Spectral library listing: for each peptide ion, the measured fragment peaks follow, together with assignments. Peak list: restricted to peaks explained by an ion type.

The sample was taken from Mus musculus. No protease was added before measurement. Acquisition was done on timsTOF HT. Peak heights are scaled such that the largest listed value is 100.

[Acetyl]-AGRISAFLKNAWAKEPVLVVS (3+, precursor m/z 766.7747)
Mz:541.8045; i:20; ann:b10-18^2+
Mz:550.8123; i:22; ann:b10^2+
Mz:586.3311; i:27; ann:b11^2+
Mz:598.3318; i:22; ann:b6
Mz:679.3751; i:24; ann:b12^2+
Mz:714.8909; i:26; ann:b13^2+
Mz:745.4027; i:51; ann:b7
Mz:761.1002; i:39; ann:prec-17^3+
Mz:769.9232; i:30; ann:b14-18^2+
Mz:843.4541; i:16; ann:b15^2+
Mz:858.4759; i:29; ann:b8
Mz:941.5237; i:37; ann:b17^2+
Mz:942.0191; i:60; ann:b17^2+ isotope
Mz:998.0643; i:68; ann:b18^2+
Mz:998.5680; i:99; ann:b18^2+ isotope
Mz:1047.5946; i:100; ann:b19^2+
Posterior probability: 0.99